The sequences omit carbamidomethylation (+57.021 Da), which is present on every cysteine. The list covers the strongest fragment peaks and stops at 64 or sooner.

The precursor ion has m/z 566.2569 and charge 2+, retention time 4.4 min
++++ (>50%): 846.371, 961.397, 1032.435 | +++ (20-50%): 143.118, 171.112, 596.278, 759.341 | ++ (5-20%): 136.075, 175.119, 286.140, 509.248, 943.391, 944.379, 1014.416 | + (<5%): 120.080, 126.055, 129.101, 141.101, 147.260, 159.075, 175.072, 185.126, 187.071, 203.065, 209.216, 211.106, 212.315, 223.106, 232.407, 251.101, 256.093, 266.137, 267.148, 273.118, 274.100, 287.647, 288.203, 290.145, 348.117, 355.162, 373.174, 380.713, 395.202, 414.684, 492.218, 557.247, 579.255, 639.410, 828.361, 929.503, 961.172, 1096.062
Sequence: VADSYSNGYR
Certainty: almost certain, 99%
Alternative assignments: none in contention
Modified residues: none | Formula: C48H70N14O18 | Error: -0.0 ppm | Explained intensity: 91% | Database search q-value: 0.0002 | Neutral mass: 1130.499 Da | Stretches of unproven order: G8-Y9
Peaks accounted for: imm(Y) 136.075, a2 143.118, int. AD-28 159.075, b2 171.112, int. DS-28 175.072, y1 175.119, int. AD 187.071, int. DS 203.065, int. SY-28 223.106, int. SY 251.101, int. ADS-18 256.093, int. ADS 274.100, b3 286.140, b4-18 355.162, b4 373.174, y3 395.202, y7-18(2+) 414.684, y4-17 492.218, y4 509.248, precursor-18(2+) 557.247, y5-17 579.255, y5 596.278, y6 759.341, y7-18 828.361, y7 846.371, y8-18 943.391, y8-17 944.379, y8 961.397, y9-18 1014.416, y9 1032.435

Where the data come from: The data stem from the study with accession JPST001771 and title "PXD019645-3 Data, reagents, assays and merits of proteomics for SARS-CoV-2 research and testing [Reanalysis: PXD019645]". Sample conditions: material: cells. The proteins were cleaved with trypsin. The instrument was Orbitrap Fusion Lumos.